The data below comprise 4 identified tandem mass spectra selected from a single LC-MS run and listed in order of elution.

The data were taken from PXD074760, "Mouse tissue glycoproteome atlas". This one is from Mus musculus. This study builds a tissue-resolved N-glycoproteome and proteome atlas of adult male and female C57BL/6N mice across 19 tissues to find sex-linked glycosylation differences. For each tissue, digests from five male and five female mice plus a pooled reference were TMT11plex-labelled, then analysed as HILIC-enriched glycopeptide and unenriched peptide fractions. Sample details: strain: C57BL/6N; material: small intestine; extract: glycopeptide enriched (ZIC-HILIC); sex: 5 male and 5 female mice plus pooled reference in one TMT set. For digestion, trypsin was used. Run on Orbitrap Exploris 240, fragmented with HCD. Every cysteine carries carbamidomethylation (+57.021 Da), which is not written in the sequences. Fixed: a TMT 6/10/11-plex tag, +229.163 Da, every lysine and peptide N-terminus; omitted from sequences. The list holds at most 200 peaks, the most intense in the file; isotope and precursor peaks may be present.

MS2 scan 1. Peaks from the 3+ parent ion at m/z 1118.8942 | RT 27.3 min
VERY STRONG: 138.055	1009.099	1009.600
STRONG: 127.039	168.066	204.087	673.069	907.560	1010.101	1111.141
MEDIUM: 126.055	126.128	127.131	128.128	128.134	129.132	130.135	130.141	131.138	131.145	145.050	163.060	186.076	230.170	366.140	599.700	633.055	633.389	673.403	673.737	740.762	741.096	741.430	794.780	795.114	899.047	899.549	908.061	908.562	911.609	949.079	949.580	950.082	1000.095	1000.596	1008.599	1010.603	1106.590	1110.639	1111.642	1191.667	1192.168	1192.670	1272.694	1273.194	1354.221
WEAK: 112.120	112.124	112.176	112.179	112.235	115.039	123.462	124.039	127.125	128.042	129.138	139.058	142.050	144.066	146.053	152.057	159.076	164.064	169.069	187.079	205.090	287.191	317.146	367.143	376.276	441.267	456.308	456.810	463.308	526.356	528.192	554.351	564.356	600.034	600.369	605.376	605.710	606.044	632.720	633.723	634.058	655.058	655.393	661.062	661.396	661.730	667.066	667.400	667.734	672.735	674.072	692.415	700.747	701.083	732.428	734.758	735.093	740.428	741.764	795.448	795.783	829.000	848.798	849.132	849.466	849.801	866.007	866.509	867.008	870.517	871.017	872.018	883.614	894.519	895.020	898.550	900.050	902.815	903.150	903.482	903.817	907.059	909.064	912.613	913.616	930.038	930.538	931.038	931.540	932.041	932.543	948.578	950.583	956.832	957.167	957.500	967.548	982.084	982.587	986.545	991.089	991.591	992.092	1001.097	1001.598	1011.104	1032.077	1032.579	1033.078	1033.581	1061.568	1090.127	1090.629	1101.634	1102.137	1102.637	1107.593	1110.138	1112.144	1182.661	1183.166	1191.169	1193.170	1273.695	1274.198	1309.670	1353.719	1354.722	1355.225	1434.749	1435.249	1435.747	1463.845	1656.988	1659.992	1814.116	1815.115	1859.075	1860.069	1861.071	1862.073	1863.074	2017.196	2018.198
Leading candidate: GPGIKPNQTSK, glycosylated (about 1541 Da of glycan, composition uncertain) [90%]
Interpreted peaks:
126.128: reporter
127.125: reporter
127.131: reporter
128.128: reporter
128.134: reporter
129.132: reporter
129.138: reporter
130.135: reporter
130.141: reporter
131.138: reporter
131.145: reporter
138.055: HexNAc fragment oxonium
139.058: HexNAc fragment oxonium isotope
144.066: HexNAc fragment oxonium
168.066: HexNAc-2H2O oxonium
169.069: HexNAc-2H2O oxonium isotope
186.076: HexNAc-H2O oxonium
187.079: HexNAc-H2O oxonium isotope
204.087: HexNAc oxonium
205.090: HexNAc oxonium isotope
230.170: whole tag
287.191: b1
317.146: int. QTS
366.140: HexHexNAc oxonium
367.143: HexHexNAc oxonium isotope
376.276: y1
456.308: b5++
456.810: b5++ isotope
463.308: y2
526.356: a4
528.192: Hex2HexNAc oxonium
554.351: b4
564.356: y3
605.376: Y0+++
605.710: Y0+++ isotope
606.044: Y0+++ 2nd isotope
673.069: Y1+++
673.403: Y1+++ isotope
673.737: Y1+++ 2nd isotope
674.072: Y1+++ 3rd isotope
692.415: y4
740.762: Y2+++
741.096: Y2+++ isotope
741.430: Y2+++ 2nd isotope
741.764: Y2+++ 3rd isotope
794.780: Y3+++
795.114: Y3+++ isotope
795.448: Y3+++ 2nd isotope
795.783: Y3+++ 3rd isotope
848.798: Y4+++
849.132: Y4+++ isotope
849.466: Y4+++ 2nd isotope
849.801: Y4+++ 3rd isotope
883.614: a5
902.815: Y5+++
903.150: Y5+++ isotope
903.482: Y5+++ 2nd isotope
903.817: Y5+++ 3rd isotope
907.560: Y0++
908.061: Y0++ isotope
908.562: Y0++ 2nd isotope
909.064: Y0++ 3rd isotope
911.609: b5
912.613: b5 isotope
913.616: b5 2nd isotope
1009.099: Y1++
1009.600: Y1++ isotope
1010.101: Y1++ 2nd isotope
1010.603: Y1++ 3rd isotope
1110.639: Y2++
1111.141: Y2++ isotope
1111.642: Y2++ 2nd isotope
1112.144: Y2++ 3rd isotope
1191.667: Y3++
1192.168: Y3++ isotope
1192.670: Y3++ 2nd isotope
1193.170: Y3++ 3rd isotope
1272.694: Y4++
1273.194: Y4++ isotope
1273.695: Y4++ 2nd isotope
1274.198: Y4++ 3rd isotope
1353.719: Y5++
1354.221: Y5++ isotope
1354.722: Y5++ 2nd isotope
1355.225: Y5++ 3rd isotope
1814.116: Y0
1815.115: Y0 isotope
2017.196: Y1
2018.198: Y1 isotope

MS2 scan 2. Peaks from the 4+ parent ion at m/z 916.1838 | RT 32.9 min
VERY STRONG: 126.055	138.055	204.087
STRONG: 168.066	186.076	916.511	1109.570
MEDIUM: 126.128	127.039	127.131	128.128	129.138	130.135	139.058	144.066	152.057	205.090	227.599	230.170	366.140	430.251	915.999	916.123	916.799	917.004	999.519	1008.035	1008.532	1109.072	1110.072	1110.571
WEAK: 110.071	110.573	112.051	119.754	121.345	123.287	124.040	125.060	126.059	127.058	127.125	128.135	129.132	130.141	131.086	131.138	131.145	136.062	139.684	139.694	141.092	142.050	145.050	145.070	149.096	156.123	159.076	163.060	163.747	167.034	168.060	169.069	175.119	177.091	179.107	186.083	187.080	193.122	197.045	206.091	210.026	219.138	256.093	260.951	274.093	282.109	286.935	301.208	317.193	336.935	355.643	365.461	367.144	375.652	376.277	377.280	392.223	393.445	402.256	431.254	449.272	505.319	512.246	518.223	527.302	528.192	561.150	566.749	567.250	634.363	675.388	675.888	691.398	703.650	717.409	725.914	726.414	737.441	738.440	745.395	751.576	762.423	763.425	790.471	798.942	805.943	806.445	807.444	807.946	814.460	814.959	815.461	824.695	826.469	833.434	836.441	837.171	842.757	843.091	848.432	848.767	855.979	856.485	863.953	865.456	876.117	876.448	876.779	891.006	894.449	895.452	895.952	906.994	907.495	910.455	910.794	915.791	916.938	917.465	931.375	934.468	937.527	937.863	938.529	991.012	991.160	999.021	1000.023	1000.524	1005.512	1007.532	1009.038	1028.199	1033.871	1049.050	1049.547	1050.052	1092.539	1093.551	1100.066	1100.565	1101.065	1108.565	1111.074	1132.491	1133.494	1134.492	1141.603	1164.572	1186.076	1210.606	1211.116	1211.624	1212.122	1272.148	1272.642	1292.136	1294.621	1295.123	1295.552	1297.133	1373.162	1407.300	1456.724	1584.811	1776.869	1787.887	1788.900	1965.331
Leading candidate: AEPPLNASAGDQEEK with an N-glycan of about 1648 Da, composition not settled [90%]
Interpreted peaks:
126.128: reporter
127.125: reporter
127.131: reporter
128.128: reporter
128.135: reporter
129.132: reporter
129.138: reporter
130.135: reporter
130.141: reporter
131.138: reporter
131.145: reporter
138.055: HexNAc fragment oxonium
139.058: HexNAc fragment oxonium isotope
144.066: HexNAc fragment oxonium
145.070: HexNAc fragment oxonium isotope
159.076: int. AS
168.066: HexNAc-2H2O oxonium
169.069: HexNAc-2H2O oxonium isotope
186.076: HexNAc-H2O oxonium
187.080: HexNAc-H2O oxonium isotope
204.087: HexNAc oxonium
205.090: HexNAc oxonium isotope
206.091: HexNAc oxonium 2nd isotope
230.170: whole tag
301.208: b1
366.140: HexHexNAc oxonium
367.144: HexHexNAc oxonium isotope
376.277: y1
377.280: y1 isotope
402.256: a2
430.251: b2
431.254: b2 isotope
505.319: y2
527.302: b3
528.192: Hex2HexNAc oxonium
634.363: y3
737.441: b5
738.440: b5 isotope
745.395: y4-NH3
762.423: y4
763.425: y4 isotope
848.432: y14-H2O++
934.468: y6
1005.512: y7
1007.532: Y0++
1008.035: Y0++ isotope
1008.532: Y0++ 2nd isotope
1009.038: Y0++ 3rd isotope
1092.539: y8
1093.551: y8 isotope
1109.072: Y1++
1109.570: Y1++ isotope
1110.072: Y1++ 2nd isotope
1110.571: Y1++ 3rd isotope
1210.606: Y2++
1211.116: Y2++ isotope
1211.624: Y2++ 2nd isotope
1212.122: Y2++ 3rd isotope
1584.811: y13

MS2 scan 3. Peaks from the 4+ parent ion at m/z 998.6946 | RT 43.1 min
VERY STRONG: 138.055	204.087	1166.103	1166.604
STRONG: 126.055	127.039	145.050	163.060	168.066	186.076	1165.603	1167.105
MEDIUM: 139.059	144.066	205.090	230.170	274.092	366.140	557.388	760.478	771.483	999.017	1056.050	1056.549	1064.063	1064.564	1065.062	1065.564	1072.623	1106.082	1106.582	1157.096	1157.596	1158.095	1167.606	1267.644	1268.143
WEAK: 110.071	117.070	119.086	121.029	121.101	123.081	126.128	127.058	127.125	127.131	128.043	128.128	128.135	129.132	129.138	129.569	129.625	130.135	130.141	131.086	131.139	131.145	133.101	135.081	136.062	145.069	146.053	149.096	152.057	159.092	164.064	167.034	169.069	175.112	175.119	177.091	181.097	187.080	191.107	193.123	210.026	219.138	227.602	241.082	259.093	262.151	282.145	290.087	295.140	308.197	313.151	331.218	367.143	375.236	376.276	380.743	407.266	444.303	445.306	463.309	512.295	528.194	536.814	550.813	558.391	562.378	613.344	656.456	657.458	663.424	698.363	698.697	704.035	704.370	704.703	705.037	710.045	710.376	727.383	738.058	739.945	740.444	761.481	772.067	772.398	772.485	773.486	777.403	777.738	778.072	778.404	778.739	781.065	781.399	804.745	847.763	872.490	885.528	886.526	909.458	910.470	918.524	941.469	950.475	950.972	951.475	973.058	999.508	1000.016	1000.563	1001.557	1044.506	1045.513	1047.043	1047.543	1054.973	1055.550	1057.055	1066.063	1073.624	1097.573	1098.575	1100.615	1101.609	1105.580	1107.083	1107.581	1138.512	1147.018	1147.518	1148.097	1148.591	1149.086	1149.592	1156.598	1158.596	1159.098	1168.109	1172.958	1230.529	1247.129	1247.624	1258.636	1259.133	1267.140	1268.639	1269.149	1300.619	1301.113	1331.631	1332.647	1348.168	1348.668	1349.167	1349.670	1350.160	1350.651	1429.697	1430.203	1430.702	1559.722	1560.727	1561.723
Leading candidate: TILVDNNTWNNTHISR with an N-glycan of composition HexNAc2Hex9 (+1864.634 Da); the site is not settled [90%]
Interpreted peaks:
110.071: immonium H
126.128: reporter
127.125: reporter
127.131: reporter
128.128: reporter
128.135: reporter
129.132: reporter
129.138: reporter
130.135: reporter
130.141: reporter
131.139: reporter
131.145: reporter
138.055: HexNAc fragment oxonium
139.059: HexNAc fragment oxonium isotope
144.066: HexNAc fragment oxonium
145.069: HexNAc fragment oxonium isotope
159.092: immonium W
168.066: HexNAc-2H2O oxonium
169.069: HexNAc-2H2O oxonium isotope
175.119: y1
186.076: HexNAc-H2O oxonium
187.080: HexNAc-H2O oxonium isotope
204.087: HexNAc oxonium
205.090: HexNAc oxonium isotope
230.170: whole tag
262.151: y2
331.218: b1
366.140: HexHexNAc oxonium
367.143: HexHexNAc oxonium isotope
375.236: y3
444.303: b2
445.306: b2 isotope
512.295: y4
528.194: Hex2HexNAc oxonium
557.388: b3
558.391: b3 isotope
613.344: y5
656.456: b4
657.458: b4 isotope
727.383: y6
771.483: b5
772.485: b5 isotope
773.486: b5 2nd isotope
777.403: Y1+++
777.738: Y1+++ isotope
778.072: Y1+++ 2nd isotope
778.404: Y1+++ 3rd isotope
885.528: b6
886.526: b6 isotope
1064.063: Y0++
1064.564: Y0++ isotope
1065.062: Y0++ 2nd isotope
1065.564: Y0++ 3rd isotope
1072.623: a8
1073.624: a8 isotope
1100.615: b8
1101.609: b8 isotope
1165.603: Y1++
1166.103: Y1++ isotope
1166.604: Y1++ 2nd isotope
1167.105: Y1++ 3rd isotope
1267.140: Y2++
1348.168: Y3++

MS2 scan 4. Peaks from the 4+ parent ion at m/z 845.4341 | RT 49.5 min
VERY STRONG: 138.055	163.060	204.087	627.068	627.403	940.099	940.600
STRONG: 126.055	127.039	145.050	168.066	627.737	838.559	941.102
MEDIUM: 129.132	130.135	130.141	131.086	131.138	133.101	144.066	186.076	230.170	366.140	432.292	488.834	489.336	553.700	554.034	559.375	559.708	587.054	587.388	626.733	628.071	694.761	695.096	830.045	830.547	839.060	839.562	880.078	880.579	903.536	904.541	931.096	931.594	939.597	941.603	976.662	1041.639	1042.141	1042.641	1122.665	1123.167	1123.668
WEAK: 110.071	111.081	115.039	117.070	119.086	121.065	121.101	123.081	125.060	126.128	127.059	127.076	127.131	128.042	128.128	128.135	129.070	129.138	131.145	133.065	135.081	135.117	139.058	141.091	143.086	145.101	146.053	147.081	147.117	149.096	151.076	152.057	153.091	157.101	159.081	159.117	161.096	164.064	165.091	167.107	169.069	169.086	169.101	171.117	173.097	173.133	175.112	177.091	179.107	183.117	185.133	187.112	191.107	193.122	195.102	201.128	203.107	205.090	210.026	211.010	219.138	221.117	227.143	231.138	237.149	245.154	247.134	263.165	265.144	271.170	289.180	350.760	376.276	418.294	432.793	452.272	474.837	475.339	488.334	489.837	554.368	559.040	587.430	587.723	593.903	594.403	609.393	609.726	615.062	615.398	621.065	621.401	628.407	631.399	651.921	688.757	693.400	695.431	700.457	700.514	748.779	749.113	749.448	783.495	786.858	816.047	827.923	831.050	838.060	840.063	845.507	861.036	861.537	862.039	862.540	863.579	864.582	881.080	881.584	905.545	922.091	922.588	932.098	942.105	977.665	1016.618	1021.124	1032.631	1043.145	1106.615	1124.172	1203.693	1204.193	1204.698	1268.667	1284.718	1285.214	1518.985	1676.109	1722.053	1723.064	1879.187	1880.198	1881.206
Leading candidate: KIYIPLNK with an N-glycan of about 1703 Da, composition not settled [90%]
Interpreted peaks:
126.128: reporter
127.131: reporter
128.128: reporter
128.135: reporter
129.132: reporter
129.138: reporter
130.135: reporter
130.141: reporter
131.138: reporter
131.145: reporter
138.055: HexNAc fragment oxonium
139.058: HexNAc fragment oxonium isotope
144.066: HexNAc fragment oxonium
168.066: HexNAc-2H2O oxonium
169.069: HexNAc-2H2O oxonium isotope
186.076: HexNAc-H2O oxonium
204.087: HexNAc oxonium
205.090: HexNAc oxonium isotope
230.170: whole tag
237.149: y2-NH3++
350.760: b2++
366.140: HexHexNAc oxonium
376.276: y1
432.292: b3++
432.793: b3++ isotope
488.834: b4++
489.336: b4++ isotope
489.837: b4++ 2nd isotope
559.375: Y0+++
559.708: Y0+++ isotope
587.430: b1
593.903: b6++
594.403: b6++ isotope
627.068: Y1+++
627.403: Y1+++ isotope
627.737: Y1+++ 2nd isotope
628.071: Y1+++ 3rd isotope
694.761: Y2+++
695.096: Y2+++ isotope
695.431: Y2+++ 2nd isotope
700.457: y4
700.514: b2
748.779: Y3+++
749.113: Y3+++ isotope
749.448: Y3+++ 2nd isotope
838.559: Y0++
839.060: Y0++ isotope
839.562: Y0++ 2nd isotope
840.063: Y0++ 3rd isotope
863.579: b3
864.582: b3 isotope
940.099: Y1++
940.600: Y1++ isotope
941.102: Y1++ 2nd isotope
941.603: Y1++ 3rd isotope
976.662: b4
977.665: b4 isotope
1041.639: Y2++
1042.141: Y2++ isotope
1042.641: Y2++ 2nd isotope
1043.145: Y2++ 3rd isotope
1122.665: Y3++
1123.167: Y3++ isotope
1123.668: Y3++ 2nd isotope
1124.172: Y3++ 3rd isotope
1203.693: Y4++
1204.193: Y4++ isotope
1204.698: Y4++ 2nd isotope
1879.187: Y1
1880.198: Y1 isotope
1881.206: Y1 2nd isotope